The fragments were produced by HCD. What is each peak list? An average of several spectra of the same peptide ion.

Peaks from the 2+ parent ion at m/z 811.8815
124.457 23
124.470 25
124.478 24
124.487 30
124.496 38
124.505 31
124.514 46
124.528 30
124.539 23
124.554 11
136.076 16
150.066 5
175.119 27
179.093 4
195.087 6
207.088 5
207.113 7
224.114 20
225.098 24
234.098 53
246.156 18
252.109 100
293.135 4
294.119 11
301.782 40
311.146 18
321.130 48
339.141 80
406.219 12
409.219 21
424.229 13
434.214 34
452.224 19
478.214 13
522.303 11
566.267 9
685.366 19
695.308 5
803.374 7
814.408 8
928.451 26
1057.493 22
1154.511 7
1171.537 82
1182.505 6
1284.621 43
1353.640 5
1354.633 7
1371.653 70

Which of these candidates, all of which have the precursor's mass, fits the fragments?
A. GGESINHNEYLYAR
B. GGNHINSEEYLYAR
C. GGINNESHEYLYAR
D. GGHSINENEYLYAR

D, GGHSINENEYLYAR. A count of matched b and y ions gives 8 for A, 6 for B, 6 for C and 16 for D.

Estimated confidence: confident
Fragment assignments:
b3 252.109
y9 1171.537
b4 339.141
y11 1371.653
b3-H2O 234.098
b4-H2O 321.130
y10 1284.621
b5-H2O 434.214
y1 175.119
y7 928.451
int(HS) 225.098
y8 1057.493
y3 409.219
a3 224.114
b5 452.224
y5 685.366
a4 311.146
y2 246.156
imm Y 136.076
a5 424.229
y4 522.303
b6 566.267
y6 814.408
y11-NH3 1354.633
precursor-NH3++ 803.374
y9-NH3 1154.511
int(GH) 195.087
b7 695.308
int(HS-H2O) 207.088
y11-H2O 1353.640